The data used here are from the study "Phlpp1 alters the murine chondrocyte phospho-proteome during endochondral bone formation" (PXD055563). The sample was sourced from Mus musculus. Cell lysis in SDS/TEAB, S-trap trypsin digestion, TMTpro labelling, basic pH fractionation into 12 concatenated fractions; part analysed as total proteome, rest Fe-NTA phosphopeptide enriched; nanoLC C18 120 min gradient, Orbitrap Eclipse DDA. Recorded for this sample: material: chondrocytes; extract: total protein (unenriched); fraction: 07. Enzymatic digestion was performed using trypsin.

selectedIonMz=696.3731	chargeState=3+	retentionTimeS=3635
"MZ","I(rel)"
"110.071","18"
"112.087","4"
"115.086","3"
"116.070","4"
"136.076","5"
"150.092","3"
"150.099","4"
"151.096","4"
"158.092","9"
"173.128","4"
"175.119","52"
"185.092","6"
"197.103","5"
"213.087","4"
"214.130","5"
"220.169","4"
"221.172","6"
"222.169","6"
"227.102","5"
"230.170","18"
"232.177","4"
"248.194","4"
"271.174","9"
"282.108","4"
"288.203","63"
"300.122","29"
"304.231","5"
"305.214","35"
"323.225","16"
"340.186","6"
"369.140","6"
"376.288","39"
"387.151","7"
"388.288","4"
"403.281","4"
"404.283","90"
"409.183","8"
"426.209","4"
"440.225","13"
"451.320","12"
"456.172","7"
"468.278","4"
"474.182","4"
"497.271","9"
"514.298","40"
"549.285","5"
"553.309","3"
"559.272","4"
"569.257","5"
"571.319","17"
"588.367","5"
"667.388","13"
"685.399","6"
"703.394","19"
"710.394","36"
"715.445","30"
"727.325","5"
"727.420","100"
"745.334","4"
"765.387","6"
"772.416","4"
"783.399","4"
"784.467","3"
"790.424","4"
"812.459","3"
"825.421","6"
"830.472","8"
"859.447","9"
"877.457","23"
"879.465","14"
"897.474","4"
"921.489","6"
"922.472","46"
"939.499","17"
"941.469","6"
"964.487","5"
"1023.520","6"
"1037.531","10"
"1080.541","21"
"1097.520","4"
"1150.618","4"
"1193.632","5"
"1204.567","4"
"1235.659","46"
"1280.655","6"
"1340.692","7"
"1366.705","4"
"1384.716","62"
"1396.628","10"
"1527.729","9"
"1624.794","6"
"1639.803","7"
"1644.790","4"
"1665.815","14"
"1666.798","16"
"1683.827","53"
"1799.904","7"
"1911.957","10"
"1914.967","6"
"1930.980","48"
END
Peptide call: (tmtpro)-VPSDSSLGTPDGRPELR (0.99)
Formula: C82[13C]7H148N24[15N]2O31; Calculated monoisotopic mass: 2086.0979 Da; Mass error: -0.2 ppm; Matched intensity: 63%; Bonds covered: 11 of 16; Protein match: Cdc42-interacting protein 4 (Trip10, Q8CJ53); Protein's organism: Mus musculus
Peak identities: immonium R-NH3 = 112.087; y1-NH3 = 158.092; y1 = 175.119; internal PS = 185.092; internal PD = 213.087; internal GR = 214.130; internal PE = 227.102; y2-NH3 = 271.174; y2 = 288.203; whole tag = 305.214; internal PEL = 340.186; a1 = 376.288; internal PSDS = 387.151; b1 = 404.283; internal PDGR = 426.209; internal GRPE = 440.225; internal PSDSS = 474.182; y4-NH3 = 497.271; y4 = 514.298; y10^2+ = 549.285; b3 = 588.367; b4 = 703.394; y6-NH3 = 710.394; y6 = 727.420; b5-H2O = 772.416; b5 = 790.424; y7-NH3 = 825.421; b6-H2O = 859.447; b6 = 877.457; y8-H2O = 921.489; y8-NH3 = 922.472; y8 = 939.499; y9-NH3 = 1023.520; y10-NH3 = 1080.541; y11-NH3 = 1193.632; y12-NH3 = 1280.655; y13-H2O = 1366.705; y13 = 1384.716; y16-H2O = 1665.815; y16-NH3 = 1666.798; y16 = 1683.827; b15 = 1799.904